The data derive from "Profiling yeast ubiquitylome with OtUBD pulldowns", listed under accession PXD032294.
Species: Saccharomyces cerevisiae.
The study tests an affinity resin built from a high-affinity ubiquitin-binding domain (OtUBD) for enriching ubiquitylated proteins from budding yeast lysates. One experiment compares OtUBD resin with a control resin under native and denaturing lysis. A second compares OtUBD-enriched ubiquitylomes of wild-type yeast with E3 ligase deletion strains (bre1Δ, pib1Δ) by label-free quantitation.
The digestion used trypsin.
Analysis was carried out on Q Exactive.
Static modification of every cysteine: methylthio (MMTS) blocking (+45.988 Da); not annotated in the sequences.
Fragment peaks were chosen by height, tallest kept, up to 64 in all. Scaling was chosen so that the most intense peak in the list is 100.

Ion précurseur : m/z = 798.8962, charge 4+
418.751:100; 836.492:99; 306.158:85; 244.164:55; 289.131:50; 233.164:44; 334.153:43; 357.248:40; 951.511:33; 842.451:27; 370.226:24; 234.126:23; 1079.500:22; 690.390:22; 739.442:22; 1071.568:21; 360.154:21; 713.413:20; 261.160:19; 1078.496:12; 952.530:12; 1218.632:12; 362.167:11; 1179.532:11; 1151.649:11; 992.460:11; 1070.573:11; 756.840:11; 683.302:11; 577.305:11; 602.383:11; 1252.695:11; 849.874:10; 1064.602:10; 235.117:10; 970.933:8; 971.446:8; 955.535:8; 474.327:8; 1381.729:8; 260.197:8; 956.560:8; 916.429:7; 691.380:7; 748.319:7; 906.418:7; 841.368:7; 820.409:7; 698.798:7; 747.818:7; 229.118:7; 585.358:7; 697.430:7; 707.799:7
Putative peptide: WFLSERPPNCHVADLETSLDPHQTLLK
Confidence: high
Modifications: only the fixed ones
Formula: C142H218N38O42S2
Calculated monoisotopic mass: 3191.5532 Da
Error: +0.8 ppm
Bond coverage: 13 of 26
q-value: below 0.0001
Source protein: Inositol phosphorylceramide synthase catalytic subunit AUR1 (AUR1, P36107)
Protein's organism: Saccharomyces cerevisiae
Annotation: 229.12 is DL internal, 235.12 is PH internal, 260.20 is y2, 306.16 is a2, 334.15 is b2, 370.23 is y6(2+), 418.75 is y7(2+), 474.33 is y4, 577.31 is PHQTL internal, 585.36 is y5-NH3, 602.38 is y5, 690.39 is PHQTLL internal, 698.80 is b11-NH3(2+), 739.44 is y6, 748.32 is b12-NH3(2+), 756.84 is b12(2+), 836.49 is y7, 841.37 is b14-NH3(2+), 849.87 is b14(2+), 906.42 is b15(2+), 951.51 is y8, 970.93 is b16(2+), 1064.60 is y9, 1151.65 is y10, 1252.70 is y11, 1381.73 is y12
Apparently also in the isolation window: LFNTEKEESPFDLEDIQLPK, 3+, precursor 798.07. Ions: 244.16 is y2, 261.16 is b2, 357.25 is y3, 713.41 is y6, 955.54 is y8, 1070.57 is y9, 1078.50 is b9